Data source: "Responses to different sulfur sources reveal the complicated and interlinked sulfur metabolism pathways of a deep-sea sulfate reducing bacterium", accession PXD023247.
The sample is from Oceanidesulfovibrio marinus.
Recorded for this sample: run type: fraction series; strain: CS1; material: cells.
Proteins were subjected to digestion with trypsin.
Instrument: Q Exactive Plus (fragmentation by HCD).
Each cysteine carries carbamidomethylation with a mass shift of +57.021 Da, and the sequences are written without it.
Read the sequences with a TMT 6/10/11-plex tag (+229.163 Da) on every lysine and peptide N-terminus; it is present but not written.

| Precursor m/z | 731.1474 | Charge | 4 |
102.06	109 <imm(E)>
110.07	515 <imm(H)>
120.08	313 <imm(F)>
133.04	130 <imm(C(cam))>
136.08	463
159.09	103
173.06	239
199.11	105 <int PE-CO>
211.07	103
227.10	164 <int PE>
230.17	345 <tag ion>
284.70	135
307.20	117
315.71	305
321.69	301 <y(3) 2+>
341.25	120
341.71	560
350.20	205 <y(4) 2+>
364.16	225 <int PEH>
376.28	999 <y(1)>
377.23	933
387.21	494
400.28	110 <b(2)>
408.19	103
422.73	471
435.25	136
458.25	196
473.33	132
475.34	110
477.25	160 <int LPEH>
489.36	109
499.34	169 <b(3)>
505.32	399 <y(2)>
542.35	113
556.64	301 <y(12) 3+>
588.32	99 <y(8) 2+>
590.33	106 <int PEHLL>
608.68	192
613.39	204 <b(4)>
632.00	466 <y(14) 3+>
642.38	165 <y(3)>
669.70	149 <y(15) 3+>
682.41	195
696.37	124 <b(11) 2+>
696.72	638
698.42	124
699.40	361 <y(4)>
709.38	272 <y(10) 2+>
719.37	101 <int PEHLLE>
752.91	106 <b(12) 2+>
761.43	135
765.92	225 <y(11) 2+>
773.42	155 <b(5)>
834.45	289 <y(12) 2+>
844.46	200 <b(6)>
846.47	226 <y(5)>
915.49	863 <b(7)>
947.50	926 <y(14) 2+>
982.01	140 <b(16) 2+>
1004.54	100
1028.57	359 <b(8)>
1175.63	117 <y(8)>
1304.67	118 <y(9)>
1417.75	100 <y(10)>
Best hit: VAVNCAALPEHLLESELFGHEK
Chance of being right: 99%
Molecular formula: C125[13C]8H211N31[15N]2O38S | Calculated mass: 2920.5523 Da | Error: +2.8 ppm | Explained intensity: 62% | Cleavages seen: 18 of 21 | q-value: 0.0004 | Measured neutral mass: 2920.560 Da | Cleavage: one end was not made by the enzyme | Order taken from the database: V1-A2, P9-E10, S15-E16